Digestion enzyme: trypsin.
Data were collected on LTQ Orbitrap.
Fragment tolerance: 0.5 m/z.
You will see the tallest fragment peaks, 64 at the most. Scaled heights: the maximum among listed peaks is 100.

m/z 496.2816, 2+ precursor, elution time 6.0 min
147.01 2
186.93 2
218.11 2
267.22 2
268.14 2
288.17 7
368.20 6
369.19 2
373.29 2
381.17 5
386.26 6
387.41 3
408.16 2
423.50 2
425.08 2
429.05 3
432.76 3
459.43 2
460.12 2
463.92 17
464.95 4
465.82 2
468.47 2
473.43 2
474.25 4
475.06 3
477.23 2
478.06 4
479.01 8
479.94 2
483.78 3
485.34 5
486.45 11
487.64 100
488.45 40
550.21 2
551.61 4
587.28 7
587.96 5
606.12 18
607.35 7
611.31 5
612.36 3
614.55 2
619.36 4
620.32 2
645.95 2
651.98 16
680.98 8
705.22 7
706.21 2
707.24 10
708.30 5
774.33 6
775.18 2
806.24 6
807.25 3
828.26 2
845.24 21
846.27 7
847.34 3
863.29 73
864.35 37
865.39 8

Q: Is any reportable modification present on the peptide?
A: No, nothing to report.

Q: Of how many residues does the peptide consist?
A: Number of residues: 9.

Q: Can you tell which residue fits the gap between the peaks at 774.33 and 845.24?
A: Subtraction gives 70.91, which matches the residue mass of alanine (A) (71.04).

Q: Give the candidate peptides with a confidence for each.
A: KGVTPQYAK - secure

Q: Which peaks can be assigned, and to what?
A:
m/z 381.17: y3
m/z 606.12: y5
m/z 707.24: y6
m/z 806.24: y7
m/z 863.29: y8
m/z 386.26: b4
m/z 611.31: b6
m/z 774.33: b7
m/z 845.24: b8
m/z 368.20: b4-H2O
m/z 708.30: y6 iso1
m/z 775.18: b7 iso1
m/z 807.25: y7 iso1
m/z 864.35: y8 iso1